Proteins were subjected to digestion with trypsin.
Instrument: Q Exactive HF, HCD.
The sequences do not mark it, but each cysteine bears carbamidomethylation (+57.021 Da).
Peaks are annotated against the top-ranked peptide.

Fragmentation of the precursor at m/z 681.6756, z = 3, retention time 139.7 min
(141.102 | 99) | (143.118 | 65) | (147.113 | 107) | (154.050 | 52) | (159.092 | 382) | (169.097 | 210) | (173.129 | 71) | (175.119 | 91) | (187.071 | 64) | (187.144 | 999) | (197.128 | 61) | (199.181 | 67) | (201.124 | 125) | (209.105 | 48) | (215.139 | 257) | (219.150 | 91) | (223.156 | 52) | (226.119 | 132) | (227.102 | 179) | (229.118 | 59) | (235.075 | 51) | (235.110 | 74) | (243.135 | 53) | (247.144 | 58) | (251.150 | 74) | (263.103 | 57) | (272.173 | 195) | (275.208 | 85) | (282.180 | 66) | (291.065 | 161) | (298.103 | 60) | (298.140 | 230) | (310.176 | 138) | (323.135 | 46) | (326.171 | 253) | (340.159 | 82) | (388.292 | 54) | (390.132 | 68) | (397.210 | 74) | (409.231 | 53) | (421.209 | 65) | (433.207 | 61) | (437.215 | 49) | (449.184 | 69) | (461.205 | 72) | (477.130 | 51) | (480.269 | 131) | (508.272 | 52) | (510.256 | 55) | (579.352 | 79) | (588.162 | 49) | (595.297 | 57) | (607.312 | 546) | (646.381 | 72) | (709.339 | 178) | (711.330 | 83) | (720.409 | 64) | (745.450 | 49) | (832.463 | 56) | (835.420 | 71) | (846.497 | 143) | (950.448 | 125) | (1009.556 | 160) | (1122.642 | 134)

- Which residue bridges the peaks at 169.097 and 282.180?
  For a gap of 113.083, the match is leucine or isoleucine (L/I), with residue mass 113.084.

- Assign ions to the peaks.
  y_1 +K 147.113 | y_2 +Y 310.176 | y_4 +AE 510.256 | y_5 +P 607.312 | y_7 +DI 835.420 | y_8 +D 950.448 | b_2 +AP 169.097 | b_3 +I 282.180 | b_5 +PE 508.272 | b_8 +VPQ 832.463 | y_3-18 421.209 | a_2 141.102 | internal-PAE 298.140 | internal-PEV 326.171 | internal-PQN 340.159 | internal-DIPA 397.210 | internal-PAEY 461.205

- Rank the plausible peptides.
  - APIPEVPQNFDDIPAEYK (prob. 99%)

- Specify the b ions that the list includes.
  b2, b3, b5 and b8.

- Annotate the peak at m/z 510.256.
  The peak at m/z 510.256 is y_4: the last 4 residues (AEYK), charge 1+.